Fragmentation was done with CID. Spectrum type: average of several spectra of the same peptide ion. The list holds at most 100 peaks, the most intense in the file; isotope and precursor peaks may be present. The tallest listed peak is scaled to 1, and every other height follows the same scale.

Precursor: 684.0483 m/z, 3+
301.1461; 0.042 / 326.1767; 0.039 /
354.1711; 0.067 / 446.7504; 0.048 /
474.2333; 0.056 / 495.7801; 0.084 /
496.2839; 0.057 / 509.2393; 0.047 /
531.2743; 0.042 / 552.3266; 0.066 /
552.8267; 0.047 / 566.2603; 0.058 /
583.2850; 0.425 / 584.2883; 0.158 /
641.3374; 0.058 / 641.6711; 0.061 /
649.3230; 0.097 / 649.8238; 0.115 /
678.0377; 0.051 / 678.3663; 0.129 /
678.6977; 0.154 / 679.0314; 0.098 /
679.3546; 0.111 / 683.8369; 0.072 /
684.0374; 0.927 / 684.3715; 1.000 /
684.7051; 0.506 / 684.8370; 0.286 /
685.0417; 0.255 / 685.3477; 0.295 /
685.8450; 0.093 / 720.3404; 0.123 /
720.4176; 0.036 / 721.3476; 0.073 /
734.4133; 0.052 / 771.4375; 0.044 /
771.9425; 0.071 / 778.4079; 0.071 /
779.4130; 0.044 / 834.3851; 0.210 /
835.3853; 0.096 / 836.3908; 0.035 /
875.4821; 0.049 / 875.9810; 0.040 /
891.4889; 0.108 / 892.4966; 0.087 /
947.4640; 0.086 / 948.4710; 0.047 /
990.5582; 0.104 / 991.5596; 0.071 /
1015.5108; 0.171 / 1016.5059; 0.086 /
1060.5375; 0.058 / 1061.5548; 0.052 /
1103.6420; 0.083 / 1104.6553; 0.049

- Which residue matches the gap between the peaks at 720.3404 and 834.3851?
  The spacing of 114.0447 matches asparagine (N), whose residue mass is 114.0429.

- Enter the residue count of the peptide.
  Peptide length = 19 residues.

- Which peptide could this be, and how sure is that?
  KGDHAGIVLVLLNHPSHSR
Match probability: 0.99
Close rivals: -

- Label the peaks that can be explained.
  precursor³⁺+i 684.3715; precursor³⁺ 684.0374; precursor³⁺+2i 684.7051; y5 583.2850; precursor³⁺+3i 685.0417; y7 834.3851; y5+i 584.2883; precursor-NH3³⁺+i 678.6977; precursor-NH3³⁺ 678.3663; y6 720.3404; precursor-NH3³⁺+3i 679.3546; b9 891.4889; b10 990.5582; precursor-NH3³⁺+2i 679.0314; y7+i 835.3853; b9+i 892.4966; y8 947.4640; b10²⁺ 495.7801; b11 1103.6420; y6+i 721.3476; b8 778.4079; y14²⁺+i 771.9425; b10+i 991.5596; b11²⁺ 552.3266; y18³⁺+i 641.6711; y9 1060.5375; y18³⁺ 641.3374; b6 566.2603; b10²⁺+i 496.2839; y8²⁺ 474.2333; b14²⁺ 734.4133; y9+i 1061.5548; precursor-H2O³⁺ 678.0377; y16²⁺ 875.4821; b11+i 1104.6553; y8+i 948.4710; b11²⁺+i 552.8267; b5 509.2393; b8+i 779.4130; y14²⁺ 771.4375; b3 301.1461; y16²⁺+i 875.9810; y7+2i 836.3908